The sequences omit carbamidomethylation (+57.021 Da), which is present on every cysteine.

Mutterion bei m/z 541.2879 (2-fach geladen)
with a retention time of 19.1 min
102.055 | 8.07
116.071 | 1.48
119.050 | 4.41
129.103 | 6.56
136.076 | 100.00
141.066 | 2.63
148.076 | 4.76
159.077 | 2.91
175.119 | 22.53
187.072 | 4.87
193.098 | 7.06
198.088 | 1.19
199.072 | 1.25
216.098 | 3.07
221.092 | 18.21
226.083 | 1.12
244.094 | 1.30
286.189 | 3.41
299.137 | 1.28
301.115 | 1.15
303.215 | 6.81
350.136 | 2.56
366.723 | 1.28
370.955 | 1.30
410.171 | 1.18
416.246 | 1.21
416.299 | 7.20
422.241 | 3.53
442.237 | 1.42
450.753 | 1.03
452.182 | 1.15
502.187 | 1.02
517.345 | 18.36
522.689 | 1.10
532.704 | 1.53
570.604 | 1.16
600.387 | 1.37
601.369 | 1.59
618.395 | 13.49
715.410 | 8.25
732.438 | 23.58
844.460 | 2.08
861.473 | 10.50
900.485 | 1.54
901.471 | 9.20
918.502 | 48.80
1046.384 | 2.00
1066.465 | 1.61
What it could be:
  YGENTTLKR | 99%
Monoisotopic mass: 1080.5564 Da | Error: +4.5 ppm | Share of listed intensity explained: 90% | Bond coverage: 8 of 8 | Observed mass: 1080.561 Da | Order taken from the database: none
Fragment matches: 175.119 y1, 303.215 y2, 416.299 y3, 517.345 y4, 618.395 y5, 732.438 y6, 366.723 y6(2+), 861.473 y7, 918.502 y8, 221.092 b2, 350.136 b3, 286.189 y2-17, 600.387 y5-18, 601.369 y5-17, 715.410 y6-17, 844.460 y7-17, 422.241 y7-18(2+), 900.485 y8-18, 901.471 y8-17, 450.753 y8-18(2+), 193.098 a2, 159.077 GE-28 internal, 187.072 GE internal, 198.088 NT-18 internal, 216.098 NT internal, 226.083 EN-18 internal, 244.094 EN internal, 301.115 GEN internal, 102.055 imm. E, 136.076 imm. Y

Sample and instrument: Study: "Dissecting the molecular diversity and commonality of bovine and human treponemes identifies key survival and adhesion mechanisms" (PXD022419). Recorded for this sample: material: cell pellet. Digested with trypsin. Instrument: Q Exactive.